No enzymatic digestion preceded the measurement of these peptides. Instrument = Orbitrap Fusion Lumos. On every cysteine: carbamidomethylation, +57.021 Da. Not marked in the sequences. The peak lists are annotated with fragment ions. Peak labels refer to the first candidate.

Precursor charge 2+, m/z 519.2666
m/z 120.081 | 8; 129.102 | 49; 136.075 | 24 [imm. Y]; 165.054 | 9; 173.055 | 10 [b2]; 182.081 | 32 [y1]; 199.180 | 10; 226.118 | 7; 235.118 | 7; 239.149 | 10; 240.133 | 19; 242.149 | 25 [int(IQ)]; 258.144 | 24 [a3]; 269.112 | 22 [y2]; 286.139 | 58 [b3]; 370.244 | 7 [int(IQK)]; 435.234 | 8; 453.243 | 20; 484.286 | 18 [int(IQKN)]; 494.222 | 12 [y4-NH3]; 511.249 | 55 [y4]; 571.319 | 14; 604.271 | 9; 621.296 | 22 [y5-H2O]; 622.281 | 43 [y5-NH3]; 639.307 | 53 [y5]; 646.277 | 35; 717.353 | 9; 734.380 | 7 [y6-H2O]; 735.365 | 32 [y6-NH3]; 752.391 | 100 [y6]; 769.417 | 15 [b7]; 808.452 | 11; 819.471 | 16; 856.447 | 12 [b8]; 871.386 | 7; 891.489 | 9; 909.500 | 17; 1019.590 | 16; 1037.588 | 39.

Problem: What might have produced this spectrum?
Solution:
1) DGIIQKNSY, probability 0.99

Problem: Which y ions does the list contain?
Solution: y1, y2, y4, y5 and y6.

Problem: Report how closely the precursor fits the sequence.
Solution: With a calculated m/z of 519.2667, the error comes to -0.3 ppm.